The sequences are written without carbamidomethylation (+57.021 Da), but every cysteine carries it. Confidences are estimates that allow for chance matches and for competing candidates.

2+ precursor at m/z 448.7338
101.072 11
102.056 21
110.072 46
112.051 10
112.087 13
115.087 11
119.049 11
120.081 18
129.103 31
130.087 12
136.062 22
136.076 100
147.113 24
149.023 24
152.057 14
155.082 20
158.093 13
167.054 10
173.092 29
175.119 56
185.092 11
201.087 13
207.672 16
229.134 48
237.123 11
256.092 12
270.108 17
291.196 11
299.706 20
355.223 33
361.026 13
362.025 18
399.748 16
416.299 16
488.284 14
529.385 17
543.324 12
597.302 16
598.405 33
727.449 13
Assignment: AES[Phospho]LLRK (secure, 99%)
Modified residues: phosphorylation on S3
Theoretical neutral mass: 895.4528 Da
Error: +0.2 ppm
Share of listed intensity explained: 32%
Backbone bonds with an ion: 4 of 6
Residues the ladder does not order: A1-E2, L5-R6
What each peak is:
101.072 11 n/a
102.056 21 Imm-E
110.072 46 n/a
112.051 10 n/a
112.087 13 Imm-R-NH3
115.087 11 n/a
119.049 11 n/a
120.081 18 n/a
129.103 31 y1-H2O
130.087 12 y1-NH3
136.062 22 n/a
136.076 100 n/a
147.113 24 y1
149.023 24 n/a
152.057 14 n/a
155.082 20 n/a
158.093 13 n/a
167.054 10 n/a
173.092 29 a2
175.119 56 n/a
185.092 11 n/a
201.087 13 b2
207.672 16 n/a
229.134 48 n/a
237.123 11 n/a
256.092 12 n/a
270.108 17 b3-H3PO4
291.196 11 n/a
299.706 20 y5-H3PO4(2+)
355.223 33 n/a
361.026 13 n/a
362.025 18 n/a
399.748 16 p-H3PO4(2+)
416.299 16 y3
488.284 14 n/a
529.385 17 y4
543.324 12 n/a
597.302 16 n/a
598.405 33 y5-H3PO4
727.449 13 y6-H3PO4

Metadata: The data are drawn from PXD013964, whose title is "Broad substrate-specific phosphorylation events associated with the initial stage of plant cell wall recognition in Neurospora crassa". Taxon: Neurospora crassa. Conditions of this sample: strain: FGSC 2489; genotype: wild type; medium: Vogel's salts, pre-grown on 2% sucrose; treatment: D-xylose; dose: 2 mM; time: 2 minute; extract: IMAC phosphopeptide enrichment. Data were collected on Q Exactive.